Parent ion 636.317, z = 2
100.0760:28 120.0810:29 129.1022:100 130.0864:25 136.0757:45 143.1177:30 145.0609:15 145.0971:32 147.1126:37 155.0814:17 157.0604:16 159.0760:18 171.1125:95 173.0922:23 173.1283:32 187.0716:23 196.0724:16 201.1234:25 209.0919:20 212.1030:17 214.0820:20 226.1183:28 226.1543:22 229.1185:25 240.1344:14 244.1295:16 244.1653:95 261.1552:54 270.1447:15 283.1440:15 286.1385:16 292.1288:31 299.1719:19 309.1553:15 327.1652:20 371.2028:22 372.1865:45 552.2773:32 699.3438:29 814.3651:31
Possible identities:
1. IGSSLDFYQNK (near certain)
Mods: none | Formula: C57H86N14O19 | Monoisotopic mass: 1270.6194 Da | Intensity explained: 62% | Bonds covered: 6 of 10 | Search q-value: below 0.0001 | Protein: Glycosyl transferase 2 family protein (BG04_3423, A0A0B6AFB4) | Position in protein: 56-66 | Organism: Priestia megaterium | Precursor neutral mass: 1270.619 Da | Order taken from the database: I1-G2, S3-L5, Y8-Q9
Matched peaks: [(129.1022, "y1-H2O"), (171.1125, "b2"), (261.1552, "y2"), (136.0757, "immonium Y"), (372.1865, "y3-NH3"), (147.1126, "y1"), (173.1283, "int(SL-CO)"), (552.2773, "y4"), (814.3651, "y6"), (292.1288, "int(YQ)"), (143.1177, "a2"), (120.0810, "immonium F"), (699.3438, "y5"), (130.0864, "y1-NH3"), (201.1234, "int(SL)"), (229.1185, "int(LD)"), (371.2028, "y3-H2O"), (327.1652, "b4-H2O"), (244.1295, "y2-NH3"), (145.0609, "int(GS)"), (240.1344, "b3-H2O")]

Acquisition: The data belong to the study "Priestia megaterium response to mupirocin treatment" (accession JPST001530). The sample was sourced from Priestia megaterium NBRC 15308 = ATCC 14581. Sample details: strain: NBRC 15308 (ATCC 14581). The peptides result from digestion with trypsin. Measured on Q Exactive.